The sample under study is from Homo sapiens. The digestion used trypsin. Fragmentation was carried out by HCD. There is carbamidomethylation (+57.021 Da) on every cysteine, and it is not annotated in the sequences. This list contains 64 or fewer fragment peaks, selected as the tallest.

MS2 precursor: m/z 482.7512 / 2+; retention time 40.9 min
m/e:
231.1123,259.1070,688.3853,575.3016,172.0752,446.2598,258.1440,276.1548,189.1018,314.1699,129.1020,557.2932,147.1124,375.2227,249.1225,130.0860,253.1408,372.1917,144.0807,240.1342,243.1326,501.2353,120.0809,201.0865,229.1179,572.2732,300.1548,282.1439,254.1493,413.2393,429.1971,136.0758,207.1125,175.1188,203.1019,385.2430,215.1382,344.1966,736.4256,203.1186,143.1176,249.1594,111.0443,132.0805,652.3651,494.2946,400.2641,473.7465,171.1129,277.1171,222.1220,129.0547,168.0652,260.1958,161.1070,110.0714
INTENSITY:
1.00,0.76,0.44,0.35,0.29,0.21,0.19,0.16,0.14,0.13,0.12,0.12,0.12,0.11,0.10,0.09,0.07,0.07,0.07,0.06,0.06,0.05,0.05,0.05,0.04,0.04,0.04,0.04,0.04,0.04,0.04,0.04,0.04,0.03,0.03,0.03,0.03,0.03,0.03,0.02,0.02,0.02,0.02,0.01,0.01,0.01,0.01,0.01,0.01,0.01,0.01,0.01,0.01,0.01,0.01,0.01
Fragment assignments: y1 +K 147.1124, y2 +E 276.1548, y3 +V 375.2227, y4 +A 446.2598, y5 +E 575.3016, y6 +I 688.3853, b2 +(ac)-SF 277.1171, y1-H2O 129.1020, y1-NH3 130.0860, y2-H2O 258.1440, y5-H2O 557.2932, b2-H2O 259.1070, b3-H2O 372.1917, b4-H2O 501.2353, b5-H2O 572.2732, a2 249.1225, precursor-H2O²⁺ 473.7465, internal AV-CO 143.1176, internal AV 171.1129, internal EA 201.0865, internal IE-CO 215.1382, internal VE 229.1179, internal IE 243.1326, internal EAV-H2O 282.1439, internal EAV 300.1548, internal IEA 314.1699, internal IEAV 413.2393, internal EAVE 429.1971, imm. F 120.0809
Top candidate: (ac)-SFIEAVEK
Chance of being right: 99%
Mods: acetylation on the N-terminus | Chemical formula: C44H69N9O15 | Intensity explained: 63% | Protein: Beta-galactosidase-1-like protein 3 (GLB1L3, Q8NCI6) | Residues: 192-199 | Precursor neutral mass: 963.488 Da